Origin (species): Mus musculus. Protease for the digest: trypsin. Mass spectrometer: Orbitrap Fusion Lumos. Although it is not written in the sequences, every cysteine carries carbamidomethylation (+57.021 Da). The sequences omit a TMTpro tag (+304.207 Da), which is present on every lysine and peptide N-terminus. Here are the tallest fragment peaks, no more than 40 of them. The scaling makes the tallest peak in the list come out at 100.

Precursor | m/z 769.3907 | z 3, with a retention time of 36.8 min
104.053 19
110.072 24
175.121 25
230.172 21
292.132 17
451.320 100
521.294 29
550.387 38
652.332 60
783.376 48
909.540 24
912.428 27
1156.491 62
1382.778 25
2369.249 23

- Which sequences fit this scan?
  SEMMEEDLQGSSQVK
How sure: very high
Close rivals: n/a

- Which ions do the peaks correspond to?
  imm. M at 104.053 | y1 at 451.320 | b2 at 521.294 | y2 at 550.387 | b3 at 652.332 | b4 at 783.376 | y6 at 909.540 | b5 at 912.428 | b7 at 1156.491

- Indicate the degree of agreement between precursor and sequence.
  Since the calculated m/z is 769.3882, the error works out to +3.3 ppm.